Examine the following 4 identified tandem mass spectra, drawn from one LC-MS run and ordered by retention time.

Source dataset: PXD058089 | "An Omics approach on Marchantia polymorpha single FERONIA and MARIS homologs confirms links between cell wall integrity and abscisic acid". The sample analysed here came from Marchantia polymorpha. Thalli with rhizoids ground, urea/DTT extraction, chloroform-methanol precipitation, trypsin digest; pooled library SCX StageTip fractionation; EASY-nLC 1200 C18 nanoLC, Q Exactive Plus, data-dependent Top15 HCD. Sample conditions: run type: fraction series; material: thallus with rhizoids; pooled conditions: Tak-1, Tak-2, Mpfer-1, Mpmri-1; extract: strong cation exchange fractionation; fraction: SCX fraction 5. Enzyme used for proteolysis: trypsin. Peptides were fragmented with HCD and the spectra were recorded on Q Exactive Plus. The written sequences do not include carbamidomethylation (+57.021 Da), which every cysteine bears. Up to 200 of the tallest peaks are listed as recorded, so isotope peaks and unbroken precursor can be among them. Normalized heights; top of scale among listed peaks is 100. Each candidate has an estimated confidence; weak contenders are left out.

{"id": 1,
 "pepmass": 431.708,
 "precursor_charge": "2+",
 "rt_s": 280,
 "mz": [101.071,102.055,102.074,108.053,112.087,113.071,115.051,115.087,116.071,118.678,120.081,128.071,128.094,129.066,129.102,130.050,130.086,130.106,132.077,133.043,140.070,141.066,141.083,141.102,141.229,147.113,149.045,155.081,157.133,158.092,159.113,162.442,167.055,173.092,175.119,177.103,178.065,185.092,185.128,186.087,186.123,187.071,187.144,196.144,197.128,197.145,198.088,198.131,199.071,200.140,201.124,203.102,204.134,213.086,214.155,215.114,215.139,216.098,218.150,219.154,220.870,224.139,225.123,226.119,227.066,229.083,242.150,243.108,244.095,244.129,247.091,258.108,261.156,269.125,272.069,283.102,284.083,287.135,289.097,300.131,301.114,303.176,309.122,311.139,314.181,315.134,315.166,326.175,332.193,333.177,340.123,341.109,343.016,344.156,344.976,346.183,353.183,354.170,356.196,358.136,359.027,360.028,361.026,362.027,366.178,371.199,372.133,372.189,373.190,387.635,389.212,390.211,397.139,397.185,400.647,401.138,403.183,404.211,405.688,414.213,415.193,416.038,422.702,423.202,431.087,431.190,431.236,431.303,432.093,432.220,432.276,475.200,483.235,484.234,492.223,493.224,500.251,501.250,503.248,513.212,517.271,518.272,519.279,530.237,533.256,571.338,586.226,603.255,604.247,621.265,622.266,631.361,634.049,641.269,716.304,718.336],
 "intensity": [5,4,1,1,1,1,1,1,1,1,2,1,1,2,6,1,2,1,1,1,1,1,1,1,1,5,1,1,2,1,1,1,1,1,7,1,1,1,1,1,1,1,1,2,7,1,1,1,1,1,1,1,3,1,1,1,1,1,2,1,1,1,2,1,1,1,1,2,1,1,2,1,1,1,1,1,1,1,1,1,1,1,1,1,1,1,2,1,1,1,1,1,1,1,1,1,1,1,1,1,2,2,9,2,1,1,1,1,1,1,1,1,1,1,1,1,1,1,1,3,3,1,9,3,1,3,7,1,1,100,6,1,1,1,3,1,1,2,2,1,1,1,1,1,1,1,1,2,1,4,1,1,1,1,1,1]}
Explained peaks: 147.11 = y1, 204.13 = y2, 332.19 = y3, 492.22 = y4, 621.27 = y5, 311.14 = y5^2, 242.15 = b2, 716.30 = b6, 129.10 = y1-H2O, 130.09 = y1-NH3, 186.12 = y2-H2O, 314.18 = y3-H2O, 315.17 = y3-NH3, 475.20 = y4-NH3, 603.26 = y5-H2O, 224.14 = b2-H2O, 225.12 = b2-NH3, 353.18 = b3-H2O, 513.21 = b4-H2O, 641.27 = b5-H2O, 101.07 = a1, 214.16 = a2, 422.70 = precursor-H2O^2, 102.06 = Imm-E, 133.04 = Imm-C(cam), 102.07 = a1 M+1, 130.11 = y1-H2O M+1, 423.20 = precursor-H2O^2 M+1, 493.22 = y4 M+1, 622.27 = y5 M+1
Interpretation: QLECQGK 99%
Backbone bonds with an ion: 5 of 6
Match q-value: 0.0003
Neutral mass: 861.401 Da

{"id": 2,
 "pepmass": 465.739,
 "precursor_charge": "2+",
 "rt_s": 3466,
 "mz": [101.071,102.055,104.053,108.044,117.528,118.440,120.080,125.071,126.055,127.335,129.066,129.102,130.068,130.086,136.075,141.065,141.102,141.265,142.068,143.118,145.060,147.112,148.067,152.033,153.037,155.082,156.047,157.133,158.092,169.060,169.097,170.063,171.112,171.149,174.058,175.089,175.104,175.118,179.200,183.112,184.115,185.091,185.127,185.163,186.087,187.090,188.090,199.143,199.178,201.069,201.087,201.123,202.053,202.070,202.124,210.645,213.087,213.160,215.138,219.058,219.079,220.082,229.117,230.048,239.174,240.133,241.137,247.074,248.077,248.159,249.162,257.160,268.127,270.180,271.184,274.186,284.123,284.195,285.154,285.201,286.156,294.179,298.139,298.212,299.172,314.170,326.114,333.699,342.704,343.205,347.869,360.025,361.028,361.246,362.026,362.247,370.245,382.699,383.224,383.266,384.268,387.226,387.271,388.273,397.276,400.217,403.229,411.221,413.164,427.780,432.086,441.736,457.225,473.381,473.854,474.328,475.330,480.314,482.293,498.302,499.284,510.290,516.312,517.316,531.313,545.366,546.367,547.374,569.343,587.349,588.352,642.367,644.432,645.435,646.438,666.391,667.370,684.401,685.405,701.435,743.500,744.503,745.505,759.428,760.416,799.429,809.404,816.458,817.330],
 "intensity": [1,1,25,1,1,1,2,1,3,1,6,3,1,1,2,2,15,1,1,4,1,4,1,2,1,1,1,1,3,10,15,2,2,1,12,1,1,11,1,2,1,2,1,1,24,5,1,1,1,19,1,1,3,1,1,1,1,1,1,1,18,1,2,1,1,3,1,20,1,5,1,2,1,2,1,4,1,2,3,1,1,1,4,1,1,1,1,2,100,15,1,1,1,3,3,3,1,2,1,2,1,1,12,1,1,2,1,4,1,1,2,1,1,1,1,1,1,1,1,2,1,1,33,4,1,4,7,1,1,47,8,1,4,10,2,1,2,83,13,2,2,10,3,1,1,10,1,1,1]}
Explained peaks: 175.12 = y1, 274.19 = y2, 387.27 = y3, 516.31 = y4, 587.35 = y5, 294.18 = y5^2, 684.40 = y6, 342.70 = y6^2, 799.43 = y7, 400.22 = y7^2, 247.07 = b2, 158.09 = y1-NH3, 257.16 = y2-NH3, 370.25 = y3-NH3, 498.30 = y4-H2O, 499.28 = y4-NH3, 569.34 = y5-H2O, 666.39 = y6-H2O, 667.37 = y6-NH3, 333.70 = y6-H2O^2, 326.11 = b3-H2O, 219.08 = a2, 457.23 = precursor-NH3^2, 141.10 = int(PA-CO), 169.10 = int(PA), 185.09 = int(DP-CO), 185.16 = int(LV-CO), 201.09 = int(AE), 213.09 = int(DP), 213.16 = int(LV), 284.12 = int(DPA), 298.14 = int(PAE), 314.17 = int(AEL), 411.22 = int(PAEL), 413.16 = int(DPAE), 510.29 = int(PAELV), 102.06 = Imm-E, 104.05 = Imm-M, 220.08 = a2 M+1, 248.08 = b2 M+1, 343.21 = y6^2 M+1, 388.27 = y3 M+1, 517.32 = y4 M+1, 588.35 = y5 M+1, 685.41 = y6 M+1
Interpretation: MDPAELVR 99%
Backbone bonds with an ion: 7 of 7
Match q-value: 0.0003
Neutral mass: 929.463 Da
Likely co-fragmented peptide: GQVVALLTK/2 at m/z 464.80, with 147.11 = y1, 186.09 = b2, 248.16 = y2, 285.15 = b3, 361.25 = y3, 474.33 = y4, 545.37 = y5, 644.43 = y6, 743.50 = y7

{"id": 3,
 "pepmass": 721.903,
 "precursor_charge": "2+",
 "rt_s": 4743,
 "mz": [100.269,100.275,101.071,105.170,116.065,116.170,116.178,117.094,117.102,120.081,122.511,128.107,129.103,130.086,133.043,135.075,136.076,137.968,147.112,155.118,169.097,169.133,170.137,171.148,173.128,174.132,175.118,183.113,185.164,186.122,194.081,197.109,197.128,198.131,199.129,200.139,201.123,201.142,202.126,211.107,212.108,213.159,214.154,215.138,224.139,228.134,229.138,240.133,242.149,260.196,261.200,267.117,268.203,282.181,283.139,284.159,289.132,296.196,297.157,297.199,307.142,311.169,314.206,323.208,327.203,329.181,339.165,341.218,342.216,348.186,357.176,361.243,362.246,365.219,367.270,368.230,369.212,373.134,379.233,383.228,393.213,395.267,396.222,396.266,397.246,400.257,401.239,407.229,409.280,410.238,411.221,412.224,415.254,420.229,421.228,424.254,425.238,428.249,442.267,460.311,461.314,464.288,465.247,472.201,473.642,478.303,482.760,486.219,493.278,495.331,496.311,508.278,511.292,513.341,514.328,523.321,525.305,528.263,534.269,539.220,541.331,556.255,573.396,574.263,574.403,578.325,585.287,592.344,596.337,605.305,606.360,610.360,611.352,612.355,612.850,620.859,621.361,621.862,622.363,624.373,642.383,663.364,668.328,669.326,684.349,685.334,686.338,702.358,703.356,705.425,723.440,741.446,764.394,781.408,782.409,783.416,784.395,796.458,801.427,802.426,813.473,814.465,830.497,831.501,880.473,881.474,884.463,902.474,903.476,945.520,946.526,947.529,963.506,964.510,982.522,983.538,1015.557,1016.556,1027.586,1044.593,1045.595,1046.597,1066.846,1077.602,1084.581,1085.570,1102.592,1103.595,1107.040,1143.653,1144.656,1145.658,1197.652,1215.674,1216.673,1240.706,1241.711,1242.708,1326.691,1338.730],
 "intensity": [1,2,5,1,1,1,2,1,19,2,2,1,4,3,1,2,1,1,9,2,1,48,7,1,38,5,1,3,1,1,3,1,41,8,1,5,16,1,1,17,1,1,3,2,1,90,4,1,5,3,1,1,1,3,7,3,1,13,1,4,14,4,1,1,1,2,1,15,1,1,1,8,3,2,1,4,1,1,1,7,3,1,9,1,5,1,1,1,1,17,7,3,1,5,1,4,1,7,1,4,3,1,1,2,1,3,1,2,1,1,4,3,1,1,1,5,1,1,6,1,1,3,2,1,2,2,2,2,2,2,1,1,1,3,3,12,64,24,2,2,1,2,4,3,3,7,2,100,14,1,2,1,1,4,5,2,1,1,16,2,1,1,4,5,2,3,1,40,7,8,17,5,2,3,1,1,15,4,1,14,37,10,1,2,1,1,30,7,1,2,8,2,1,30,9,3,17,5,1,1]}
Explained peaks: 147.11 = y1, 307.14 = y2, 420.23 = y3, 534.27 = y4, 605.31 = y5, 702.36 = y6, 801.43 = y7, 902.47 = y8, 1015.56 = y9, 508.28 = y9^2, 1102.59 = y10, 1215.67 = y11, 228.13 = b2, 341.22 = b3, 428.25 = b4, 541.33 = b5, 642.38 = b6, 741.45 = b7, 129.10 = y1-H2O, 130.09 = y1-NH3, 289.13 = y2-H2O, 685.33 = y6-NH3, 784.40 = y7-NH3, 884.46 = y8-H2O, 1084.58 = y10-H2O, 1085.57 = y10-NH3, 1197.65 = y11-H2O, 663.36 = y12-H2O^2, 211.11 = b2-NH3, 323.21 = b3-H2O, 410.24 = b4-H2O, 411.22 = b4-NH3, 523.32 = b5-H2O, 624.37 = b6-H2O, 200.14 = a2, 400.26 = a4, 513.34 = a5, 169.10 = int(PA), 169.13 = int(VP-CO), 197.13 = int(VP), 214.15 = int(QL-CO), 215.14 = int(IT), 242.15 = int(QL), 283.14 = int(PAN), 296.20 = int(LSI-H2O), 311.17 = int(QLS-H2O), 314.21 = int(LSI), 329.18 = int(QLS), 369.21 = int(TVPA), 396.22 = int(PANI), 401.24 = int(SITV), 415.25 = int(LSIT), 442.27 = int(QLSI), 556.26 = int(PANIC), 101.07 = Imm-Q, 133.04 = Imm-C(cam), 170.14 = int(VP-CO) M+1, 198.13 = int(VP) M+1, 201.14 = a2 M+1, 212.11 = b2-NH3 M+1, 229.14 = b2 M+1, 297.20 = int(LSI-H2O) M+1, 412.22 = b4-NH3 M+1, 421.23 = y3 M+1, 686.34 = y6-NH3 M+1, 703.36 = y6 M+1, 802.43 = y7 M+1, 903.48 = y8 M+1, 1016.56 = y9 M+1, 1103.60 = y10 M+1, 1216.67 = y11 M+1
Interpretation: VQLSITVPANICK 99%
Backbone bonds with an ion: 11 of 12
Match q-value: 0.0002
Neutral mass: 1441.791 Da
Likely co-fragmented peptide: TVPVVDQEIVTLK/2 at m/z 720.92, with 201.12 = b2, 260.20 = y2, 361.24 = y3, 397.25 = b4, 460.31 = y4, 496.31 = b5, 573.40 = y5, 830.50 = y7, 945.52 = y8, 1044.59 = y9, 1143.65 = y10, 1240.71 = y11

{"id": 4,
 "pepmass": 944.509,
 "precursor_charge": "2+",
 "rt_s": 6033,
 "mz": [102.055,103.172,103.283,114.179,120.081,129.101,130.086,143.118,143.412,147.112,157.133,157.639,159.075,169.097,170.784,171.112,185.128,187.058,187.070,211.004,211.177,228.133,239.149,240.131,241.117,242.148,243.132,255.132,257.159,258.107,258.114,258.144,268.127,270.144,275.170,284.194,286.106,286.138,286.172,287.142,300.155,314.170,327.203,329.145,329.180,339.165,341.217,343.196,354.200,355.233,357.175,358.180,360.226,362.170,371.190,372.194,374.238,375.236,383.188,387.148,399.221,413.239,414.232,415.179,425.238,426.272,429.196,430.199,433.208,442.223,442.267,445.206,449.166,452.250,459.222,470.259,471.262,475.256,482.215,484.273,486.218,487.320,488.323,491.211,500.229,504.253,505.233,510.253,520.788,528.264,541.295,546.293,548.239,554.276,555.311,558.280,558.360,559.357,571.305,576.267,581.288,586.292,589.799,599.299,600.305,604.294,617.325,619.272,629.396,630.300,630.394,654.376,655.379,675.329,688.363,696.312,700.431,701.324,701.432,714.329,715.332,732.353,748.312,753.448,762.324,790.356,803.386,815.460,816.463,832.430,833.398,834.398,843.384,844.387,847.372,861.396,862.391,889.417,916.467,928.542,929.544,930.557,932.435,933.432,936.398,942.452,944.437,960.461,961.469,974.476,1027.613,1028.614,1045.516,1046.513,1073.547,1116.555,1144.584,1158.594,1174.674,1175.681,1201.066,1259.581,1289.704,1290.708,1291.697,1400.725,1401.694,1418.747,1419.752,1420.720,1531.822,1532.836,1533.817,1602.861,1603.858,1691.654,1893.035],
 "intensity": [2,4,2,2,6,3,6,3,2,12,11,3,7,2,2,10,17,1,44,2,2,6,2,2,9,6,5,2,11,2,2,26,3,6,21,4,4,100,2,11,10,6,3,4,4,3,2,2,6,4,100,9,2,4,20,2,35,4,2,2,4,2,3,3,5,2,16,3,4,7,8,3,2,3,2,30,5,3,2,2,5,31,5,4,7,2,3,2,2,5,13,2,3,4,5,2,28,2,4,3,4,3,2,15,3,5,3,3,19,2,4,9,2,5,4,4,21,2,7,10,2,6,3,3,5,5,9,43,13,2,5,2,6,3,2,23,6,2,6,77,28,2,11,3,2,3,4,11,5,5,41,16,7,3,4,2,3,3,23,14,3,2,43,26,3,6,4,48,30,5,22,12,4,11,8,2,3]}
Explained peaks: 147.11 = y1, 275.17 = y2, 374.24 = y3, 487.32 = y4, 558.36 = y5, 629.40 = y6, 700.43 = y7, 815.46 = y8, 928.54 = y9, 1027.61 = y10, 1174.67 = y11, 1289.70 = y12, 1418.75 = y13, 1531.82 = y14, 1602.86 = y15, 187.07 = b2, 286.14 = b3, 357.18 = b4, 470.26 = b5, 599.30 = b6, 714.33 = b7, 861.40 = b8, 960.46 = b9, 1073.55 = b10, 1401.69 = b14, 129.10 = y1-H2O, 130.09 = y1-NH3, 257.16 = y2-H2O, 1400.73 = y13-H2O, 268.13 = b3-H2O, 339.17 = b4-H2O, 452.25 = b5-H2O, 581.29 = b6-H2O, 696.31 = b7-H2O, 843.38 = b8-H2O, 942.45 = b9-H2O, 159.08 = a2, 258.14 = a3, 329.18 = a4, 442.27 = a5, 571.31 = a6, 833.40 = a8, 143.12 = int(AV-CO), 157.13 = int(AL-CO), 171.11 = int(AV), 185.13 = int(AL), 228.13 = int(VQ), 242.15 = int(AVA), 243.13 = int(LE), 258.11 = int(DAA), 284.19 = int(VAL), 300.16 = int(IDA), 314.17 = int(ALE), 327.20 = int(AAAL), 329.15 = int(DAAA), 341.22 = int(LVQ), 355.23 = int(AVAL), 360.23 = int(FVI), 362.17 = int(DFV), 371.19 = int(IDAA), 399.22 = int(VIDA), 413.24 = int(VALE), 429.20 = int(ALED), 475.26 = int(DFVI), 491.21 = int(EDFV), 102.06 = Imm-E, 120.08 = Imm-F, 287.14 = b3 M+1, 358.18 = b4 M+1, 372.19 = int(IDAA) M+1, 430.20 = int(ALED) M+1, 471.26 = b5 M+1, 488.32 = y4 M+1, 600.31 = b6 M+1, 630.39 = y6 M+1, 701.43 = y7 M+1, 715.33 = b7 M+1, 816.46 = y8 M+1, 834.40 = a8 M+1, 844.39 = b8-H2O M+1, 929.54 = y9 M+1, 961.47 = b9 M+1, 1028.61 = y10 M+1, 1175.68 = y11 M+1, 1290.71 = y12 M+1, 1419.75 = y13 M+1, 1532.84 = y14 M+1, 1603.86 = y15 M+1
Interpretation: DAVALEDFVIDAAALVQK 99%
Backbone bonds with an ion: 16 of 17
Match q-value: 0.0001
Neutral mass: 1887.003 Da